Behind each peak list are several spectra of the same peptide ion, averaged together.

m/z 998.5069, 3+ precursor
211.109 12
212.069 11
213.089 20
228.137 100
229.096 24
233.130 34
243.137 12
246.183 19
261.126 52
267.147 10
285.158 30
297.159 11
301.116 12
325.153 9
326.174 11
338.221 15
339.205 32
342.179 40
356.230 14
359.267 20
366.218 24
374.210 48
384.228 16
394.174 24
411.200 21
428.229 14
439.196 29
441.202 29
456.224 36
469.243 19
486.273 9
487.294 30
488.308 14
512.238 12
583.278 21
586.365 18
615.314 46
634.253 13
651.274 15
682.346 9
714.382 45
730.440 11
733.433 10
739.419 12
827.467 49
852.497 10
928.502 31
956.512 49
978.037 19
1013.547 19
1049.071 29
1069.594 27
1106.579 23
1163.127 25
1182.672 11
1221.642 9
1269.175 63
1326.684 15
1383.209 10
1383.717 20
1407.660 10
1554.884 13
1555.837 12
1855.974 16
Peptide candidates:
- [+58.0055]-GLNNPDLDAAVGEDLAQQLRDELELVK (99%)
Modified residues: carboxymethylation on the N-terminus
Chemical formula: C127H209N35O48
Monoisotopic mass: 2992.4989 Da
Protein's organism: Escherichia coli
Residues the ladder does not order: G1-L2, P5-D6, G12-D14, L15-D21, E22-L23, V26-K27
Peak annotations:
211.109 12 b2-H2O
212.069 11 none
213.089 20 none
228.137 100 internal-AVG
229.096 24 none
233.130 34 none
243.137 12 none
246.183 19 y2
261.126 52 none
267.147 10 none
285.158 30 none
297.159 11 none
301.116 12 none
325.153 9 b3-H2O
326.174 11 internal-PDL
338.221 15 none
339.205 32 none
342.179 40 internal-LNN
356.230 14 none
359.267 20 y3
366.218 24 none
374.210 48 none
384.228 16 none
394.174 24 none
411.200 21 none
428.229 14 none
439.196 29 b4-H2O
441.202 29 internal-PDLD
456.224 36 none
469.243 19 none
486.273 9 none
487.294 30 none
488.308 14 y4
512.238 12 internal-PDLDA
583.278 21 internal-PDLDAA
586.365 18 none
615.314 46 none
634.253 13 none
651.274 15 b6-H2O
682.346 9 none
714.382 45 none
730.440 11 y6
733.433 10 none
739.419 12 none
827.467 49 y7-H2O
852.497 10 none
928.502 31 y16²⁺
956.512 49 none
978.037 19 y17²⁺
1013.547 19 y18²⁺
1049.071 29 y19²⁺
1069.594 27 none
1106.579 23 y20²⁺
1163.127 25 y21²⁺
1182.672 11 none
1221.642 9 none
1269.175 63 y23²⁺
1326.684 15 none
1383.209 10 y25²⁺
1383.717 20 y25²⁺ M+1
1407.660 10 none
1554.884 13 y13
1555.837 12 none
1855.974 16 y16

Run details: The sample was sourced from Escherichia coli. Fragmentation method: HCD.